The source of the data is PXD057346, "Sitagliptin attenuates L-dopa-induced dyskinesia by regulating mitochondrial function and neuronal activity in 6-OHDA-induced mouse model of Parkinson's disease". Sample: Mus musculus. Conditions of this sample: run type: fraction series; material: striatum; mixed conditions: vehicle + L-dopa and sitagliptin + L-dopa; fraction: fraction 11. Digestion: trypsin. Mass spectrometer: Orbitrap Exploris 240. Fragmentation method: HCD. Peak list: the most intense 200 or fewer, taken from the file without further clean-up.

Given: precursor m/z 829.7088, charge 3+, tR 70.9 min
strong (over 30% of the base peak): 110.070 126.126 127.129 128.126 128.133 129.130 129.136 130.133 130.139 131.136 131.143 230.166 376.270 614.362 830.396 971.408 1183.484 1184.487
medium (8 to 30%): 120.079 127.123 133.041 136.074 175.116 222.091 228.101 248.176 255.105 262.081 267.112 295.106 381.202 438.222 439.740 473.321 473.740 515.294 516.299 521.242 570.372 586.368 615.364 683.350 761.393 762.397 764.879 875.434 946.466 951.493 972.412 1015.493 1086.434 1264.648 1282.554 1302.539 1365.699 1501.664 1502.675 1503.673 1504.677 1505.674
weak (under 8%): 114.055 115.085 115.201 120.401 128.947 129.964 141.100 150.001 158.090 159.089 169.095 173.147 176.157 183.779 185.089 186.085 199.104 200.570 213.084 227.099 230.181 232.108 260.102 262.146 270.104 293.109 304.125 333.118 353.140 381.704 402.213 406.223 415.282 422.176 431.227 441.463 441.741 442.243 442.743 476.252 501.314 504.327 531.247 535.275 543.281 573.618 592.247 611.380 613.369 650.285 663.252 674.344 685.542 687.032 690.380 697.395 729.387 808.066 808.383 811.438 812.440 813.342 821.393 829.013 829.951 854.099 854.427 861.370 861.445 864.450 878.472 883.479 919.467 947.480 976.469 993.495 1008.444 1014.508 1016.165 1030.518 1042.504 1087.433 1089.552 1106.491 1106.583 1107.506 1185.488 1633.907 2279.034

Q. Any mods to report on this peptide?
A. Yes. Reportable: a TMT 6/10/11-plex tag on the N-terminus, oxidation on M5, carbamidomethylation on C8 and carbamidomethylation on C18.

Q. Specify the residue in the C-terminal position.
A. Arginine, i.e. R.

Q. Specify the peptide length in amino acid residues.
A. It contains 20 residues.

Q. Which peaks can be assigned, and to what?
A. 175.116: y(1) | 262.146: y(2) | 422.176: y(3) | 521.242: y(4) | 650.285: y(5) | 813.342: y(6) | 971.408: y(8) | 1086.434: y(9) | 1183.484: y(10) | 592.247: y(10)++ | 1282.554: y(11) | 402.213: b(2) | 515.294: b(3) | 614.362: b(4) | 761.393: b(5) | 875.434: b(6) | 946.466: b(7) | 1106.491: b(8) | 158.090: y(1)-NH3 | 697.395: b(5)-CH4SO | 811.438: b(6)-CH4SO | 1042.504: b(8)-CH4SO | 586.368: a(4) | 270.104: internal-PDG | 333.118: internal-M[Oxidation]NA | 663.252: internal-PDGTYE | 133.041: Imm-C(cam) | 136.074: Imm-Y | 230.166: intact tag | 126.126: tag reporter | 127.123: tag reporter | 127.129: tag reporter | 128.126: tag reporter | 128.133: tag reporter | 129.130: tag reporter | 129.136: tag reporter | 130.133: tag reporter | 130.139: tag reporter | 131.136: tag reporter | 131.143: tag reporter | 516.299: b(3) isotope | 615.364: b(4) isotope | 762.397: b(5) isotope | 812.440: b(6)-CH4SO isotope | 972.412: y(8) isotope | 1087.433: y(9) isotope | 1184.487: y(10) isotope | 1185.488: y(10) 2nd isotope

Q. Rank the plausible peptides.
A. [TMT6plex]-GDLVM[Oxidation]NAC[Carbamidomethyl]VVPDGTYEVC[Carbamidomethyl]SR
Chance of being right: 0.99
Lower-ranked matches: none in contention

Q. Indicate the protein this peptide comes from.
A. Bridge-like lipid transfer protein family member 1 (Bltp1, A2AAE1), residues 3411 to 3430.

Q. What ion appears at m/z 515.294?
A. The peak at m/z 515.294 is the ion b(3), which here means the first 3 residues (GDL), charge 1+.

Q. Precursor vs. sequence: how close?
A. The error is -15.9 ppm relative to the theoretical m/z of 829.7220.